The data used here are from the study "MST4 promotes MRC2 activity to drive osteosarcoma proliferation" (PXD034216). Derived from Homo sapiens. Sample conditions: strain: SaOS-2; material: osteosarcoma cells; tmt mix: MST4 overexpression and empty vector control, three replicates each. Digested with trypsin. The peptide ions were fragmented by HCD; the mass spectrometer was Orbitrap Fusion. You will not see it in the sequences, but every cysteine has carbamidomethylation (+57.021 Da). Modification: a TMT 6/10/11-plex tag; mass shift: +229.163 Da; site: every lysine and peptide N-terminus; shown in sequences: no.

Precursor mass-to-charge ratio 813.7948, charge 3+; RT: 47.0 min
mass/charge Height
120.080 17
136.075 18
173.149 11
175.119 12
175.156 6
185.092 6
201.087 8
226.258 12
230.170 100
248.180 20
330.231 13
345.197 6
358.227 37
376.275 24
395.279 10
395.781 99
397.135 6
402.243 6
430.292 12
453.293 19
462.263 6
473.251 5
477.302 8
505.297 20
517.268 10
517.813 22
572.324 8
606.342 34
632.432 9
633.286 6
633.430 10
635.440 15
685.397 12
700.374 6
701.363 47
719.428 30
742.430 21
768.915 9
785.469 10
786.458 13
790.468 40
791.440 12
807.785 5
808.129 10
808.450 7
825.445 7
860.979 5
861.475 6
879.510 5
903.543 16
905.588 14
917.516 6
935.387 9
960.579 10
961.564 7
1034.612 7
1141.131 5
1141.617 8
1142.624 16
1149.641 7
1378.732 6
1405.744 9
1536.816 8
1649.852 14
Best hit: QFTLALGTTQDEN[Deamidated]GKK
Estimated confidence: secure, 98%
Theoretical neutral mass: 2438.3625 Da
Error: +0.0 ppm
Bonds covered: 13 of 15
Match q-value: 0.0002
From protein: Sphingomyelin phosphodiesterase 4 (SMPD4, Q9NXE4)
Position in protein: 678-693
Measured neutral mass: 2438.363 Da
Fragment annotation:
ion	m/z
y1	376.275
y3++	395.781
y4	905.588
y4++	453.293
y5	1034.612
y5++	517.813
y6	1149.641
y8	1378.732
y10	1536.816
y10++	768.915
y11++	825.445
y12++	860.979
y13++	917.516
b1	358.227
b2	505.297
b3	606.342
b4	719.428
b5	790.468
b6	903.543
b7	960.579
b11	1405.744
a1	330.231
a2	477.302
parent-H2O+++	807.785
parent-NH3+++	808.129
imm(F)	120.080
tag ion	230.170
y12++ M+1	861.475